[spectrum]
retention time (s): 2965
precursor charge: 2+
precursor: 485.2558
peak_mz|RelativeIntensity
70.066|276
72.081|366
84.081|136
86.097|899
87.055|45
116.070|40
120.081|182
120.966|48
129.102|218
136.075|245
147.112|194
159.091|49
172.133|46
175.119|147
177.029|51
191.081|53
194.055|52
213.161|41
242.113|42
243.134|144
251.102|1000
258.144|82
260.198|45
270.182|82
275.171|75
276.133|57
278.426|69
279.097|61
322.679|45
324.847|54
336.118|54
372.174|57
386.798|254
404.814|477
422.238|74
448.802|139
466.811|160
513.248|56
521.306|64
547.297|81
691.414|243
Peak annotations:
| m/z | ion |
|---|---|
| 72.081 | V immonium |
| 84.081 | K-NH3 immonium |
| 86.097 | L/I immonium |
| 120.081 | F immonium |
| 129.102 | y1-H2O |
| 136.075 | Y immonium |
| 147.112 | y1 |
| 213.161 | int LV |
| 251.102 | a2 |
| 258.144 | y2-NH3 |
| 270.182 | int GLV |
| 275.171 | y2 |
| 276.133 | int FQ |
| 279.097 | b2 |
| 336.118 | b3 |
| 422.238 | y3 |
| 521.306 | y4 |
| 691.414 | y6 |
Peptide call: DYGLVFQK (0.99)
Modifications: none
Chemical formula: C46H68N10O13
Theoretical neutral mass: 968.4967 Da
Mass error: +0.3 ppm
Cleavages seen: 6 of 7
Precursor neutral mass: 968.497 Da
Order taken from the database: D1-Y2

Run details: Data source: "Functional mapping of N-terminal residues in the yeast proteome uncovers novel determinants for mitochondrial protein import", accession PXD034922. The sample was taken from Saccharomyces cerevisiae. Experimental condition: strain: BY4741; material: cells; genotype: NAT3-protein A tagged; treatment: bait Nat3p (NatB); extract: IgG affinity purification of translating ribosomes (sel-TRAP). The sample was digested using trypsin. Peptides were fragmented with HCD and the spectra were recorded on Q Exactive.